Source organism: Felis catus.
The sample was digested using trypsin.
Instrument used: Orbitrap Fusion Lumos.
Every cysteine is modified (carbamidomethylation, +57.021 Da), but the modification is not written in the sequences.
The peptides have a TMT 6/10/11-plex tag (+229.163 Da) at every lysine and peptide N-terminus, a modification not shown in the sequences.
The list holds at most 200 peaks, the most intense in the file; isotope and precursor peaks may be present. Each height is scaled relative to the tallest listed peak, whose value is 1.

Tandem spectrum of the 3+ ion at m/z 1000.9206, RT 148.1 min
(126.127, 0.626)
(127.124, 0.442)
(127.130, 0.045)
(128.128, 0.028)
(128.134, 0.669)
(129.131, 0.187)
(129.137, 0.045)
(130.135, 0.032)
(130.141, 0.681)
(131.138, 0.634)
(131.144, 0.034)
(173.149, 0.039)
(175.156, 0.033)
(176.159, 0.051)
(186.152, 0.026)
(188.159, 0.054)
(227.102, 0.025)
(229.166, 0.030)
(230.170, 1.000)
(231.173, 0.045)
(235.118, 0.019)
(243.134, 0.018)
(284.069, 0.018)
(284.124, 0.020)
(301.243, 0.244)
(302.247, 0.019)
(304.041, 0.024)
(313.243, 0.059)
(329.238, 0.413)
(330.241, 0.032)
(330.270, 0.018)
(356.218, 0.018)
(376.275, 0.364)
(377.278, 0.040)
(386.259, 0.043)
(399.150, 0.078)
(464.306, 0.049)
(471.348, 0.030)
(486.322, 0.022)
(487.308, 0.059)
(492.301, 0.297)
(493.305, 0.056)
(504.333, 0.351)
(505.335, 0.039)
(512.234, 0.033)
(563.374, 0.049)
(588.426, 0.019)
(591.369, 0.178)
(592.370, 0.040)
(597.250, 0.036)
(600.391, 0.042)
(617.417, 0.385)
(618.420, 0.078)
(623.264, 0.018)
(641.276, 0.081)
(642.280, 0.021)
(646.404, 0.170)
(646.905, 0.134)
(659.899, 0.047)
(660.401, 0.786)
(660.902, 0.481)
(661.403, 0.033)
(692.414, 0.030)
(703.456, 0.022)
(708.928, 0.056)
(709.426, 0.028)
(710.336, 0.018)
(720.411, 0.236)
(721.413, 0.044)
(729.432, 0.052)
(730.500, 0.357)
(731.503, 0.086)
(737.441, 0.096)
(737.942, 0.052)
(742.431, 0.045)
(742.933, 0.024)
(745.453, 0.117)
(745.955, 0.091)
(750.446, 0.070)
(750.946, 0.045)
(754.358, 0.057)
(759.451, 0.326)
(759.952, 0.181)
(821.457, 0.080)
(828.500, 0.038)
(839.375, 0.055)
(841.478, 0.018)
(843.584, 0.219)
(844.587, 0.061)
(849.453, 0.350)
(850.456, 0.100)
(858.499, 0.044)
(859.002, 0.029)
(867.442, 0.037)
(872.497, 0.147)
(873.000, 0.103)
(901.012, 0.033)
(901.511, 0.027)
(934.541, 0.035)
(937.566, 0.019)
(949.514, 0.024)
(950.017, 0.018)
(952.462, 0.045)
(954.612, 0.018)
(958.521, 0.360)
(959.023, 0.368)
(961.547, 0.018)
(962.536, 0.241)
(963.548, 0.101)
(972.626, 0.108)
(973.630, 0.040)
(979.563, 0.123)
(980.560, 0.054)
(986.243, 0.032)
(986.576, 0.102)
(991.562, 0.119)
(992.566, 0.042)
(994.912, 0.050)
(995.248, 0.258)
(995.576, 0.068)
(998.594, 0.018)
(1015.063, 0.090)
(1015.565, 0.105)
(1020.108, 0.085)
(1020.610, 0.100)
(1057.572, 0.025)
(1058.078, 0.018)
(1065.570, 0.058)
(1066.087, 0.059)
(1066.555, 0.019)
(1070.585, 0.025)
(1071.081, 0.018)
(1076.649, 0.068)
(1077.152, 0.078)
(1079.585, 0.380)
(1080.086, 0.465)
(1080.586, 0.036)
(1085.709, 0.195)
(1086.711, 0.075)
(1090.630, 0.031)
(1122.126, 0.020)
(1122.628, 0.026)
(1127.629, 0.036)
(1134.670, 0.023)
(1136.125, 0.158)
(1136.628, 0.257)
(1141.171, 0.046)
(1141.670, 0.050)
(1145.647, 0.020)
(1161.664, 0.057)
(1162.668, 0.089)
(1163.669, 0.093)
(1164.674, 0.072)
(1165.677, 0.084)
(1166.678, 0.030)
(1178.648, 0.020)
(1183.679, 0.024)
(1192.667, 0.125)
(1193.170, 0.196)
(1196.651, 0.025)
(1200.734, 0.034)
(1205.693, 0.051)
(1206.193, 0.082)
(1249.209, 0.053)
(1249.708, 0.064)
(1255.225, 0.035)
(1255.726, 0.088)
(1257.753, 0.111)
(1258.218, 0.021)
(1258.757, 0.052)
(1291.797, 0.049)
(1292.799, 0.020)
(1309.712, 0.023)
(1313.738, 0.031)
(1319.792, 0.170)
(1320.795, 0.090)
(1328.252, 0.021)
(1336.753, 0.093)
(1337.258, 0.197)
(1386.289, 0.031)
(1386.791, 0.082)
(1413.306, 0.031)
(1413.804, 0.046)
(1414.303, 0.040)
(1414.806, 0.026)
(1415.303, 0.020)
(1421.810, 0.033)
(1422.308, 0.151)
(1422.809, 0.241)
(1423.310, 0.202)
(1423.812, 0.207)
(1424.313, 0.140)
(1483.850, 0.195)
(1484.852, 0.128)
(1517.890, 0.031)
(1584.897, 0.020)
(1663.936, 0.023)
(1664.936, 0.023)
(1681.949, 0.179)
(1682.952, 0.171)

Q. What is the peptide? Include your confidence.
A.
1) VYVEELKPTPEGDLEILLQK (0.99)

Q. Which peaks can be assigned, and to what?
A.
tag reporter 126.127
tag reporter 127.124
tag reporter 127.130
tag reporter 128.128
tag reporter 128.134
tag reporter 129.131
tag reporter 129.137
tag reporter 130.135
tag reporter 130.141
tag reporter 131.138
tag reporter 131.144
internal PE 227.102
cleaved tag 230.170
cleaved tag+i 231.173
internal EL 243.134
internal PEG 284.124
a1 301.243
a1+i 302.247
b1 329.238
b1+i 330.241
internal LEI 356.218
y1 376.275
y1+i 377.278
internal PEGD 399.150
a2 464.306
internal LK 471.348
y2-H2O 486.322
y2-NH3 487.308
b2 492.301
b2+i 493.305
y2 504.333
y2+i 505.335
internal PEGDL 512.234
a3 563.374
b3 591.369
b3+i 592.370
internal PTPEGD 597.250
y3-NH3 600.391
y3 617.417
y3+i 618.420
internal PEGDLE 641.276
internal PEGDLE+i 642.280
b7(2+) 660.401
b7(2+)+i 660.902
b7(2+)+2i 661.403
a4 692.414
b8(2+) 708.928
b8(2+)+i 709.426
b4 720.411
b4+i 721.413
internal EELK 729.432
y4 730.500
y4+i 731.503
y11(2+) 742.431
y11(2+)+i 742.933
b9-H2O(2+) 750.446
b9-H2O(2+)+i 750.946
b9(2+) 759.451
b9(2+)+i 759.952
a5 821.457
y13(2+) 841.478
y5 843.584
y5+i 844.587
b5 849.453
b5+i 850.456
b11(2+) 872.497
b11(2+)+i 873.000
b12(2+) 901.012
b12(2+)+i 901.511
a6 934.541
b13-H2O(2+) 949.514
b13-H2O(2+)+i 950.017
y6-H2O 954.612
b13(2+) 958.521
b13(2+)+i 959.023
b6 962.536
b6+i 963.548
y6 972.626
y6+i 973.630
precursor-H2O(3+) 994.912
precursor-NH3(3+) 995.248
precursor-NH3(3+)+i 995.576
b14(2+) 1015.063
b14(2+)+i 1015.565
y14(2+) 1020.108
y14(2+)+i 1020.610
b15-H2O(2+) 1070.585
b15-H2O(2+)+i 1071.081
y15(2+) 1076.649
y15(2+)+i 1077.152
b15(2+) 1079.585
b15(2+)+i 1080.086
b15(2+)+2i 1080.586
y7 1085.709
y7+i 1086.711
b16(2+) 1136.125
b16(2+)+i 1136.628
y16(2+) 1141.171
y16(2+)+i 1141.670
b17(2+) 1192.667
b17(2+)+i 1193.170
y8 1200.734
y17(2+) 1205.693
y17(2+)+i 1206.193
b18(2+) 1249.209
b18(2+)+i 1249.708
y18(2+) 1255.225
y18(2+)+i 1255.726
y9 1257.753
y9+i 1258.757
a7 1291.797
a7+i 1292.799
b7 1319.792
b7+i 1320.795
y19-NH3(2+) 1328.252
y19(2+) 1336.753
y19(2+)+i 1337.258
y10 1386.791
y11 1483.850
y11+i 1484.852
b9 1517.890
y12 1584.897
y13-H2O 1663.936
y13-H2O+i 1664.936
y13 1681.949
y13+i 1682.952